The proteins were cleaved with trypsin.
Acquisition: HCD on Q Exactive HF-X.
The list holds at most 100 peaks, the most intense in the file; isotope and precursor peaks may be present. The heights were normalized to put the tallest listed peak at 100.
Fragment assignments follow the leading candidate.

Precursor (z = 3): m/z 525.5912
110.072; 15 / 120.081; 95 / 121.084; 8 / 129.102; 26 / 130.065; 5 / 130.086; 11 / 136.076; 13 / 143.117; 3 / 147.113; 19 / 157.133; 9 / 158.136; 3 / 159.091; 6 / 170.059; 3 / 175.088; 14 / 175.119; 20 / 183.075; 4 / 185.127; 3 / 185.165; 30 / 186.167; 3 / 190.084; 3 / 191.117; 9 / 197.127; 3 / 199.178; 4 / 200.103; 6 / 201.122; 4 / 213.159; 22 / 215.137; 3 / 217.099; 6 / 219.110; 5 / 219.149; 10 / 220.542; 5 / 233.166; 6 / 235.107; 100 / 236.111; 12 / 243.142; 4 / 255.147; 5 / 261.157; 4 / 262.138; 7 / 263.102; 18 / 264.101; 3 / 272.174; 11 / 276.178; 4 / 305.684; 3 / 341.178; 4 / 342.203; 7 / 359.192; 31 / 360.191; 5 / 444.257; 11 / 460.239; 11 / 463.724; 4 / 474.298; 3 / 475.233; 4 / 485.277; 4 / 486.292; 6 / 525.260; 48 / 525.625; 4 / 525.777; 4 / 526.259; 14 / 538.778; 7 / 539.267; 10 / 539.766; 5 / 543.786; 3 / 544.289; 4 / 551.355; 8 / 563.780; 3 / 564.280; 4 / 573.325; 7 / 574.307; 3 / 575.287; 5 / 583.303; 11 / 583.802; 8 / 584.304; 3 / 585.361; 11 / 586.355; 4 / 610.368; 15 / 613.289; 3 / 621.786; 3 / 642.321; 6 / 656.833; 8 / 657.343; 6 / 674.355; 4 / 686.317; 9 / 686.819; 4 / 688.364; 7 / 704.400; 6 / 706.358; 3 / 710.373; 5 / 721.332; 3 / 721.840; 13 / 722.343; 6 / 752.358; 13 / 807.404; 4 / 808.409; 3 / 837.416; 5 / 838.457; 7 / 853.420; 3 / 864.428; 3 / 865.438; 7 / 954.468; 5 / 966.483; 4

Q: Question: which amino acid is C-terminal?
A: K, lysine.

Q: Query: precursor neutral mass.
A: That works out to 1573.752 Da: (m/z − 1.00728) × 3.

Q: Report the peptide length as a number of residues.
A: Residues: 13.

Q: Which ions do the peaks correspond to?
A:
147.113 y1 +K
262.138 y2 +D
359.192 y3 +P
460.239 y4 +T
573.325 y5 +L
710.373 y6 +H
838.457 y7 +Q
966.483 y8 +Q
583.303 y10 2+ +AQ
656.833 y11 2+ +F
263.102 b2 +DF
129.102 y1-H2O
130.086 y1-NH3
341.178 y3-H2O
475.233 y8-NH3 2+
538.778 y9-H2O 2+
539.267 y9-NH3 2+
574.307 y10-H2O 2+
235.107 a2
191.117 int FA-CO
197.127 int LT-H2O
200.103 int AQ
215.137 int LT
219.110 int FA
110.072 imm(H)
120.081 imm(F)
121.084 imm(F) iso1
236.111 a2 iso1
539.766 y9-NH3 2+ iso1
583.802 y10 2+ iso1
584.304 y10 2+ iso2

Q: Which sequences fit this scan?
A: DFFAQQQHLTPDK
How sure: 0.99
Alternative assignments: none close

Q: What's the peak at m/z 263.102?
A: At m/z 263.102: b2, corresponding to the first 2 residues (DF), charge 1+.